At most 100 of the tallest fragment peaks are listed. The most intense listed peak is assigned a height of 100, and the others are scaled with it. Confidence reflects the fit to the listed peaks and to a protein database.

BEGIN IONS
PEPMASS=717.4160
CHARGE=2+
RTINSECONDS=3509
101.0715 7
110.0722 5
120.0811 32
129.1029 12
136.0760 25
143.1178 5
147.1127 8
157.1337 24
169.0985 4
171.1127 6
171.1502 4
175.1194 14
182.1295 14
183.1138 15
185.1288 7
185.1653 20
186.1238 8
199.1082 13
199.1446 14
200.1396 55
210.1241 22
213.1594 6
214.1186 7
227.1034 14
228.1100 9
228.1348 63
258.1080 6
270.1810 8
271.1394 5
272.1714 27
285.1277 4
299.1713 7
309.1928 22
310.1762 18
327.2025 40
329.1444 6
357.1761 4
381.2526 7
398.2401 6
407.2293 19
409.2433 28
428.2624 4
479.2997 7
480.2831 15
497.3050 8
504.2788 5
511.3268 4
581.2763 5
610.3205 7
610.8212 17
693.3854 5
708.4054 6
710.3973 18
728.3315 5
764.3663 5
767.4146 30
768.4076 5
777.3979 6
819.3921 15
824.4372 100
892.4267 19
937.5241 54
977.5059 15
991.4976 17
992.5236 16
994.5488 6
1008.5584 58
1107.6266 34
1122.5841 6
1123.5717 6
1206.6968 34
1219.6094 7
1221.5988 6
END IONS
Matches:
1) QVVVALGGPANGVPR	99%
Elemental formula: C63H108N20O18
Precursor mass error: +1.7 ppm
Intensity explained: 64%
Bonds covered: 10 of 14
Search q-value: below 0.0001
Protein match: Formate--tetrahydrofolate ligase (fhs1, A1B1M8)
Taxon: Paracoccus denitrificans
Stretches of unproven order: Q1-V2, P9-N11, G12-V13
Marked peaks:
- 175.1194: y(1)
- 272.1714: y(2)
- 428.2624: y(4)
- 710.3973: y(7)
- 767.4146: y(8)
- 824.4372: y(9)
- 937.5241: y(10)
- 1008.5584: y(11)
- 1107.6266: y(12)
- 1206.6968: y(13)
- 228.1348: b(2)
- 327.2025: b(3)
- 497.3050: b(5)
- 210.1241: b(2)-H2O
- 309.1928: b(3)-H2O
- 310.1762: b(3)-NH3
- 409.2433: b(4)-NH3
- 479.2997: b(5)-H2O
- 480.2831: b(5)-NH3
- 101.0715: a(1)
- 200.1396: a(2)
- 708.4054: prec-H2O++
- 143.1178: int(VA-CO)
- 157.1337: int(AL-CO)
- 169.0985: int(PA)
- 171.1127: int(VA)
- 171.1502: int(VV-CO)
- 185.1288: int(AL)
- 199.1446: int(VV)
- 270.1810: int(VVA)
- 271.1394: int(NGV)
- 299.1713: int(ALGG)

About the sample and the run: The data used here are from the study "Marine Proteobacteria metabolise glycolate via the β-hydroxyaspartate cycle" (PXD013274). Organism of origin: Paracoccus denitrificans PD1222. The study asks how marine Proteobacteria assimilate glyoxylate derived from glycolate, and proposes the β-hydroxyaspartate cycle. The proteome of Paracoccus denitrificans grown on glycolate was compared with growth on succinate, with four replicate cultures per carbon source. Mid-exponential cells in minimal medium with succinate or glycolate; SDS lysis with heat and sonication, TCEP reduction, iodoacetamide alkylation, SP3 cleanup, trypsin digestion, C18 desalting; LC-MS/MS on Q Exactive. Recorded for this sample: strain: PD1222; material: cells; time: mid-exponential phase; extract: SDS lysate, tryptic peptides (SP3). Enzymatic digestion was performed using trypsin. Instrument used: Q Exactive.